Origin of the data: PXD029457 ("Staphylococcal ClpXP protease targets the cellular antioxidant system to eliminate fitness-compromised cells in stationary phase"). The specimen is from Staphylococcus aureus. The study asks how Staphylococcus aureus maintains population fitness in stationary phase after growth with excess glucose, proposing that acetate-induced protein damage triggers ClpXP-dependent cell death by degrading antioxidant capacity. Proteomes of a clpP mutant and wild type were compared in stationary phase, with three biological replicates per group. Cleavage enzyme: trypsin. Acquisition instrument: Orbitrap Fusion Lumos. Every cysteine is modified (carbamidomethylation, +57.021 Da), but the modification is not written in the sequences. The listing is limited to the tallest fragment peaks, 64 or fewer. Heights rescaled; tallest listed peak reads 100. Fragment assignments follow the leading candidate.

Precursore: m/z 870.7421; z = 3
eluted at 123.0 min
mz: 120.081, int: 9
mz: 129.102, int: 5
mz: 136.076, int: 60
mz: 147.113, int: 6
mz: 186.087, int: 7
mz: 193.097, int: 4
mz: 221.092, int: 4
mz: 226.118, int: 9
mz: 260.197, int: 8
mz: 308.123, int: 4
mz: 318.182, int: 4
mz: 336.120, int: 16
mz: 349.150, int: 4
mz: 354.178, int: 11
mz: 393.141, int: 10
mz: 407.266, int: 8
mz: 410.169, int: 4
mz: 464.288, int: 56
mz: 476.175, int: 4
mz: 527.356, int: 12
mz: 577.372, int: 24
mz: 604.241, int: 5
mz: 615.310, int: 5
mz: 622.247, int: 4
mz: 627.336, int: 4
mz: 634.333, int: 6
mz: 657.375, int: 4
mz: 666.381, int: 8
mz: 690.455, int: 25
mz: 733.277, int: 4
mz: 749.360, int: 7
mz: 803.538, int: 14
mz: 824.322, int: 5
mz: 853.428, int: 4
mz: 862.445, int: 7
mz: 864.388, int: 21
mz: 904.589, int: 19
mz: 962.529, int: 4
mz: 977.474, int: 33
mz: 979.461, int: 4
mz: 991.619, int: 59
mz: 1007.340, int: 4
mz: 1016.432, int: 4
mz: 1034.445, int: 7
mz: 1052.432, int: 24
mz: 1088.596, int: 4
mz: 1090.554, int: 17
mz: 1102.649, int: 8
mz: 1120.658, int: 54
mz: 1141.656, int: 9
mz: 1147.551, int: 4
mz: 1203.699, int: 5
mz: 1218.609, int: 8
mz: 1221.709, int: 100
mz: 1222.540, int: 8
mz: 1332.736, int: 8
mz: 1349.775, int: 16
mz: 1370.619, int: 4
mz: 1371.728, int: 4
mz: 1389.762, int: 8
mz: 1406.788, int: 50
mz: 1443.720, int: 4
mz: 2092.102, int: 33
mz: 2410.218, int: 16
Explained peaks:
634.333,y5
749.360,y6 +D
864.388,y7 +D
977.474,y8 +I
1090.554,y9 +I
1218.609,y10 +Q
1443.720,y12 +PQ
136.076,immonium Y
First choice: AIEM(ox)VEEGYEPQQIIDDLTNMR, probable, 90%
Intensity explained: 17%
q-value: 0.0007
Neutral mass: 2609.204 Da
Another precursor seems to contribute: HDVNEDNIDVAFVPGAFEIPLVAK (3+), giving y1 147.113, y5 527.356, b9 1052.432, y11 1141.656, b11 1222.540